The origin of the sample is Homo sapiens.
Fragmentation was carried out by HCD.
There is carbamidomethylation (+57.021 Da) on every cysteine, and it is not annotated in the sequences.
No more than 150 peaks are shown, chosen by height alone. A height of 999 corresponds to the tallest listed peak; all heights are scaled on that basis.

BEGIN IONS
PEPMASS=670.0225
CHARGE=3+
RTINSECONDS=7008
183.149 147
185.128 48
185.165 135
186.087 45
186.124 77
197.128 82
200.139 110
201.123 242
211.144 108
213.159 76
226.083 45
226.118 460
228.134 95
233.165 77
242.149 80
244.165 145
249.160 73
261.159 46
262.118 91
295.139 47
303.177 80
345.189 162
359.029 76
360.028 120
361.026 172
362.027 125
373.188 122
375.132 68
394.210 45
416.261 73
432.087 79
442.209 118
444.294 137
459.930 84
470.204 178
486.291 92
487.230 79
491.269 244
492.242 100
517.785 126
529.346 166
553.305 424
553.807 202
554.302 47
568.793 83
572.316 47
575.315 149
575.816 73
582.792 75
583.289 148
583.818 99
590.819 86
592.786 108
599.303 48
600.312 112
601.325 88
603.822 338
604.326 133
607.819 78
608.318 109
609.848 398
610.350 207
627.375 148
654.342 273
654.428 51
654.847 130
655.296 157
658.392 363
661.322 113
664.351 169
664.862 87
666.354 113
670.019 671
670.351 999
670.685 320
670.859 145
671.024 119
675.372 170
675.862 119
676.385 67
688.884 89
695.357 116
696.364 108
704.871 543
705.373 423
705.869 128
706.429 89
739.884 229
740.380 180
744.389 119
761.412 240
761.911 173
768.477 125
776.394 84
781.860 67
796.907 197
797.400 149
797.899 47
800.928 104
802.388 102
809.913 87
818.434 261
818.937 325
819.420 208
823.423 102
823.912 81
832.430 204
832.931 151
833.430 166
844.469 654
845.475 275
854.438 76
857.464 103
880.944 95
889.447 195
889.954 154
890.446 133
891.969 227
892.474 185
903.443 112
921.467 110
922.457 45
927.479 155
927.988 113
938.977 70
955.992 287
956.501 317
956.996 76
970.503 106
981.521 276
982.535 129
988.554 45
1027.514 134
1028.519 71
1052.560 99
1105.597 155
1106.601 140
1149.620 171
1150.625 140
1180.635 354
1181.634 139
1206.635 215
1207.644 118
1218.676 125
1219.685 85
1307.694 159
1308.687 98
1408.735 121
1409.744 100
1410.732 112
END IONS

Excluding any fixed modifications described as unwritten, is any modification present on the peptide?
No, none to report.

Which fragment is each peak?
mz,ion
303.177,y2+ +QR
416.261,y3+ +L
529.346,y4+ +L
658.392,y5+ +E
844.469,y6+ +W
981.521,y7+ +H
491.269,y7++
1052.560,y8+ +A
1149.620,y9+ +P
575.315,y9++
1206.635,y10+ +G
603.822,y10++
1307.694,y11+ +T
654.342,y11++
1408.735,y12+ +T
704.871,y12++
761.412,y13++ +L
818.434,y14++ +N
891.969,y15++ +F
927.479,y16++ +A
955.992,y17++ +G
226.118,b3+ +PGA
373.188,b4+ +F
487.230,b5+ +N
600.312,b6+ +L
1027.514,b11+
582.792,b12++ +H
796.907,b15++ +WEL
517.785,y8-H2O++
809.913,y14-NH3++
470.204,b5-NH3+
583.289,b6-NH3+
345.189,a4+
572.316,a6+
664.351,precursor-NH3+++
670.019,precursor+++
200.139,int(NL-CO)
228.134,int(NL)
242.149,int(LQ)
262.118,int(FN)
575.816,y9++ isotope
604.326,y10++ isotope
654.847,y11++ isotope
670.351,precursor+++ isotope
670.685,precursor+++ 2nd isotope
671.024,precursor+++ 3rd isotope
705.373,y12++ isotope
705.869,y12++ 2nd isotope
761.911,y13++ isotope
818.937,y14++ isotope
845.475,y6+ isotope
892.474,y15++ isotope
927.988,y16++ isotope
956.501,y17++ isotope
956.996,y17++ 2nd isotope
1028.519,b11+ isotope
1150.625,y9+ isotope
1207.644,y10+ isotope
1308.687,y11+ isotope
1409.744,y12+ isotope

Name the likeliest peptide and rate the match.
PGAFNLTTGPAHWELLQR, probability 99%